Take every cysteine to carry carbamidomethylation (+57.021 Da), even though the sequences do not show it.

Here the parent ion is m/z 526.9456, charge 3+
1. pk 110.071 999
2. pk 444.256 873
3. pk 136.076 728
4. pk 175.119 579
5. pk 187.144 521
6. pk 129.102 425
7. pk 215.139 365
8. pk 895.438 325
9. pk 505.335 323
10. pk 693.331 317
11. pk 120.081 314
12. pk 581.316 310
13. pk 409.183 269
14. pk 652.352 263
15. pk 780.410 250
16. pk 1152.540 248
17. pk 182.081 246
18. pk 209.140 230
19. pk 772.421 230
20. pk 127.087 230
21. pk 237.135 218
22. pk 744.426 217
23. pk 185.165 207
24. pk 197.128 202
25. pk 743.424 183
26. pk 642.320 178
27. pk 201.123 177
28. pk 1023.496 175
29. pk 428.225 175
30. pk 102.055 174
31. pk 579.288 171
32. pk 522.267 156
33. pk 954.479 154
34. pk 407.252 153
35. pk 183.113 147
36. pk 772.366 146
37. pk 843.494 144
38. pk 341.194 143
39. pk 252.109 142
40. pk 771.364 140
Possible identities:
- ITLVEQDQAHPTAR, 0.99
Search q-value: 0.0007
Protein match: Sec1 family domain-containing protein 1 (O3P69_003648, A0AAW0ULB7)
Organism: Scylla paramamosain
Observed mass: 1577.815 Da
Identified fragments:
ion	m/z
y1	175.12
y4	444.26
y5	581.32
y6	652.35
y7	780.41
y8	895.44
y9	1023.50
y10	1152.54
b2	215.14
b2-H2O	197.13
a2	187.14
imm(E)	102.06
imm(H)	110.07

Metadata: The sample was sourced from Scylla paramamosain. Proteolysis: trypsin. Instrument and fragmentation method: Orbitrap Fusion Lumos, HCD.